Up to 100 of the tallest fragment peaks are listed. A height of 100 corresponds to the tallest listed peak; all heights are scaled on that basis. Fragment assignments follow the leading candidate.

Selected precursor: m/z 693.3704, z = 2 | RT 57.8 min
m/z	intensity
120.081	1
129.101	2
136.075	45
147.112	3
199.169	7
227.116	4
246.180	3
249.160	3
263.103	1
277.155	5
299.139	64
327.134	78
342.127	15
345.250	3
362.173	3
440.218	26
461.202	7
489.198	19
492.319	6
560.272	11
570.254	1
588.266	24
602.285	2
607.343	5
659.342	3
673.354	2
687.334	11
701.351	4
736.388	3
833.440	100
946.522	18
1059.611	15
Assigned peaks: [(120.081, "immonium F"), (129.101, "y1-18"), (136.075, "immonium Y"), (147.112, "y1"), (246.180, "y2"), (249.160, "YL-28 internal"), (263.103, "DF internal"), (277.155, "YL internal"), (299.139, "a2"), (327.134, "b2"), (342.127, "PED internal"), (345.250, "y3"), (362.173, "DFV internal"), (440.218, "b3"), (489.198, "PEDF internal"), (492.319, "y4"), (588.266, "PEDFV internal"), (607.343, "y5"), (687.334, "PEDFVV internal"), (736.388, "y6"), (833.440, "y7"), (946.522, "y8"), (1059.611, "y9")]
Top candidate: YYLIPEDFVVK - 0.99
Modifications: none
Observed mass: 1384.726 Da
Order taken from the database: none

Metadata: Proteins were proteolysed with trypsin.